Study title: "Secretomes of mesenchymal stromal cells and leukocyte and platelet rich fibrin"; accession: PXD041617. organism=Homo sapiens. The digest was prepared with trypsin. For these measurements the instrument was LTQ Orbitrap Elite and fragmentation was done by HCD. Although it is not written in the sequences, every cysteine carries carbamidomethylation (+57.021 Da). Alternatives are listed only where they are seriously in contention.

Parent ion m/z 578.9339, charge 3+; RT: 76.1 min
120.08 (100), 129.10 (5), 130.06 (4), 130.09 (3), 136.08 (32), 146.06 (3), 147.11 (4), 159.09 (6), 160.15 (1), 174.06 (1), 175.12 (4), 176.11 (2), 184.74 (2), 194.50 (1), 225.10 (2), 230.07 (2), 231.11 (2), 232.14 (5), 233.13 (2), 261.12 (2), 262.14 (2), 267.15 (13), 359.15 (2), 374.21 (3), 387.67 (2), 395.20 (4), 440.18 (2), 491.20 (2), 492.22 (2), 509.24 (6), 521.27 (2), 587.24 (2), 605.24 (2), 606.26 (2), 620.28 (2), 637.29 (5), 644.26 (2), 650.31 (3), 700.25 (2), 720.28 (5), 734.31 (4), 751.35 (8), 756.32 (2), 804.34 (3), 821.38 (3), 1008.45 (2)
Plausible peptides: {"FPYLENGYNQNYGR": "high"}
Mods: none; Chemical formula: C79H107N21O24; Monoisotopic mass: 1733.7798 Da; Peptide ends: one end was not made by the enzyme; Order taken from the database: F1-L4, N6-G7
Marked peaks:
120.08  imm. F
136.08  imm. Y
175.12  y1
232.14  y2
233.13  internal PY-CO
261.12  internal PY
374.21  internal PYL
395.20  y3
492.22  y4-NH3
509.24  y4
521.27  b4
620.28  y5-NH3
637.29  y5
650.31  b5
734.31  y6-NH3
751.35  y6
804.34  b7-NH3
821.38  b7